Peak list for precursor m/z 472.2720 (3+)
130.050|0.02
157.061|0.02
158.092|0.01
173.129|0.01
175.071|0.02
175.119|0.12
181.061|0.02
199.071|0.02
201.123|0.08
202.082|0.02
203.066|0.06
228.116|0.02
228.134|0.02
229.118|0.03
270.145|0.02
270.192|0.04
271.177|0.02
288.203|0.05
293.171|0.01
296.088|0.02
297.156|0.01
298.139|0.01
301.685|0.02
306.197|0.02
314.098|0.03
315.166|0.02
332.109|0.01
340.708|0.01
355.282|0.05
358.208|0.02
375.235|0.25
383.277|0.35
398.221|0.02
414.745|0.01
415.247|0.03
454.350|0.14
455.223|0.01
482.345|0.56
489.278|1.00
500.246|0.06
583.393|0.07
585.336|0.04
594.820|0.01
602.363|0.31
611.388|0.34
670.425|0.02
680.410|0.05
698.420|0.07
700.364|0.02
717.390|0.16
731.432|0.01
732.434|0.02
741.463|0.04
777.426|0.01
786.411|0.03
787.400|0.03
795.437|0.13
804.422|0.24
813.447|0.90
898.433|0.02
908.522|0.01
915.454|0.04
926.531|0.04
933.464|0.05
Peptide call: RLLVESDINSIR
Conf.: 0.99
PTMs: none | Calculated mass: 1413.7940 Da | Error: +0.1 ppm | Species: Homo sapiens | Cleavage: one end was not made by the enzyme
Peaks accounted for:
mz,ion
158.092,y1-17
173.129,int(SI-28)
175.071,int(SD-28)
175.119,y1
201.123,int(SI)
202.082,int(NS)
203.066,int(SD)
228.134,int(IN)
229.118,int(VE)
270.192,b2
271.177,y2-17
288.203,y2
293.171,y5-17^2
297.156,int(INS-18)
301.685,y5^2
306.197,b5^2
314.098,int(ESD-18)
315.166,int(INS)
332.109,int(ESD)
340.708,b6-18^2
355.282,a3
358.208,y3-17
375.235,y3
383.277,b3
398.221,b7-18^2
454.350,a4
482.345,b4
489.278,y4
583.393,a5
585.336,y5-17
602.363,y5
611.388,b5
670.425,a6
680.410,b6-18
698.420,b6
700.364,y6-17
717.390,y6
786.411,y7-18
787.400,y7-17
795.437,b7-18
804.422,y7
813.447,b7
908.522,b8-18
915.454,y8-18
926.531,b8
933.464,y8

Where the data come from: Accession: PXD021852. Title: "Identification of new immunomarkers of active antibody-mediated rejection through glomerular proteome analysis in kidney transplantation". The biological source of the sample is Homo sapiens. Sample conditions: material: laser-microdissected glomeruli from FFPE kidney allograft biopsy. Cleavage enzyme: trypsin. Instrument for these spectra: Orbitrap Fusion Lumos.